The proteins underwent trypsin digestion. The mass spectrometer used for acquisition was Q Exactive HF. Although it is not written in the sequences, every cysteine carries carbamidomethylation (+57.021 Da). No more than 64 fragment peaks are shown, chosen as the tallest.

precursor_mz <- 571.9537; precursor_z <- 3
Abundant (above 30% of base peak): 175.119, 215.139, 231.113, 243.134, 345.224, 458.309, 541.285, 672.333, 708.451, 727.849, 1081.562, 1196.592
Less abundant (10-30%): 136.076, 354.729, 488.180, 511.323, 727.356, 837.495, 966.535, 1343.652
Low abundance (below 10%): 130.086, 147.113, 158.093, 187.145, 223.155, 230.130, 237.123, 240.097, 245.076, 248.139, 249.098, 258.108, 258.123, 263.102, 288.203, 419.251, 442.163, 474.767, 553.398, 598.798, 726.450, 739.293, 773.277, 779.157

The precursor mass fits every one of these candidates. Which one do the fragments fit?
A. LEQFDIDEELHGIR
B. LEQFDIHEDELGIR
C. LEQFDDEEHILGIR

C = LEQFDDEEHILGIR. Matched fragment ions of the b and y series: 10 for A, 11 for B and 16 for C.

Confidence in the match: 99%
Identified fragments: 175.119 y1 +R | 288.203 y2 +I | 345.224 y3 +G | 458.309 y4 +L | 708.451 y6 +HI | 354.729 y6^2+ | 837.495 y7 +E | 419.251 y7^2+ | 966.535 y8 +E | 1081.562 y9 +D | 541.285 y9^2+ | 1196.592 y10 +D | 598.798 y10^2+ | 1343.652 y11 +F | 672.333 y11^2+ | 243.134 b2 +LE | 158.093 y1-NH3 | 474.767 y8-H2O^2+ | 727.356 y12-H2O^2+ | 727.849 y12-NH3^2+ | 215.139 a2 | 240.097 EQ-H2O internal | 245.076 DE internal | 258.108 EQ internal | 263.102 FD internal